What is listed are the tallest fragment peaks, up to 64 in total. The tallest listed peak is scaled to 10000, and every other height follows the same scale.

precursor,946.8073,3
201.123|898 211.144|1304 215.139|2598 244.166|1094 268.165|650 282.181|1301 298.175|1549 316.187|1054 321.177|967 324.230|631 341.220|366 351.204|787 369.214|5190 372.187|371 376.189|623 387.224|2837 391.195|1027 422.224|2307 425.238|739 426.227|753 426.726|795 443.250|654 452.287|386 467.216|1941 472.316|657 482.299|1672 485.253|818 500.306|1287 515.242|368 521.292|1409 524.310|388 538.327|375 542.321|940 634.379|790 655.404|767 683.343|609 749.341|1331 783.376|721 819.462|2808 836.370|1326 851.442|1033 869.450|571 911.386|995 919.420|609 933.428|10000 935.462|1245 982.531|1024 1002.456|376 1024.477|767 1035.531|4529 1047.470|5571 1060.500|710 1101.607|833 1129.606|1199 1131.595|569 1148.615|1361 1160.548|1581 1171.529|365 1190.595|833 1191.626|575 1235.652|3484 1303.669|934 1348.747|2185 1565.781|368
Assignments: 282.181 = b(3)-H2O, 341.220 = int(LLN), 376.189 = int(LFD), 391.195 = y(3), 443.250 = int(SLLE), 467.216 = y(8)^2, 515.242 = y(9)-H2O^2, 524.310 = b(5)-H2O, 542.321 = b(5), 655.404 = b(6), 749.341 = y(6), 836.370 = y(7), 933.428 = y(8), 1002.456 = y(17)-NH3^2, 1047.470 = y(9), 1160.548 = y(10), 1190.595 = b(10), 1303.669 = b(11), 1565.781 = b(13)
Peptide call: VSLLEIYNEELFDLLNPSSD(+57.02)VSER
Chance of being right: 0.35

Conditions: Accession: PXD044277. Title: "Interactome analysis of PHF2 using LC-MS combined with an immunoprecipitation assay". Sampled organism(s): Homo sapiens. Protein cleavage by trypsin. Instrument used: Q Exactive. Fragmentation used: HCD.